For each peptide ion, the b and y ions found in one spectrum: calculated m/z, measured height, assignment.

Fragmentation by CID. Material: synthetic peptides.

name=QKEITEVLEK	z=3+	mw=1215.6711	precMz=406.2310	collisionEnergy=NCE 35
# mz	Int. %	assignment
600.3351	100	b5
389.2395	64	y3
488.3079	60	y4
617.3505	46	y5
471.2687	31	b8^2+
359.7027	25	y6^2+
244.6576	16	y4^2+
365.1925	16	b6^2+
276.1554	14	y2
300.6712	13	b5^2+
535.7900	12	b9^2+
147.1128	11	y1
544.8135	9	y9^2+
718.3981	8	y6
129.0840	7	b2^2+
386.2034	7	b3
499.2875	6	b4
729.3777	6	b6
309.1789	4	y5^2+
414.7267	3	b7^2+
480.7661	2	y8^2+
195.1234	2	y3^2+
960.5248	1	y8
250.1474	1	b4^2+
828.4462	1	b7
831.4822	1	y7
416.2448	1	y7^2+
257.1608	1	b2
941.5302	1	b8
//

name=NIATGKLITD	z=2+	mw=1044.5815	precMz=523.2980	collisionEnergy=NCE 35
# mz	Int. %	assignment
818.4618	100	y8
228.1343	38	b2
811.5036	30	b8
747.4247	29	y7
456.7793	24	b9^2+
457.2405	24	b5
646.3770	19	y6
235.0925	17	y2
299.1714	14	b3
400.2191	13	b4
912.5513	3	b9
698.4196	2	b7
585.3355	2	b6
348.1765	2	y3
461.2606	1	y4
466.2766	1	y9^2+
589.3555	1	y5
406.2554	1	b8^2+
409.7346	1	y8^2+
374.2160	1	y7^2+
931.5459	1	y9
293.1714	1	b6^2+
349.7134	1	b7^2+
323.6921	1	y6^2+
//

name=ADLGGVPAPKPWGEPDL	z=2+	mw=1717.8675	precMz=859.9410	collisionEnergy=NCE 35
# mz	Int. %	assignment
1206.6154	100	y11
513.2667	25	b6
1375.7004	21	b14
344.1816	11	y3
1038.5255	9	y9
1189.6365	5	b12
710.3670	4	y14^2+
681.3566	4	b8
794.3937	4	b16^2+
813.3777	3	y7
414.1983	2	b5
766.9090	2	y15^2+
603.8113	2	y11^2+
1109.5626	2	y10
906.5043	1	b10
653.3455	1	y12^2+
736.8802	1	b15^2+
1305.6837	1	y12
688.3539	1	b14^2+
1246.6578	1	b13
778.4094	1	b9
1419.7267	1	y14
1362.7052	1	y13
610.3195	1	b7
530.2457	1	y5
941.4727	1	y8
357.1768	1	b4
1003.5571	1	b11
300.1554	1	b3
595.3218	1	b12^2+
473.2242	1	y4
555.2849	1	y10^2+
716.3250	1	y6
519.7664	1	y9^2+
247.1288	1	y2
471.2400	1	y8^2+
502.2822	1	b11^2+
1587.7802	1	b16
//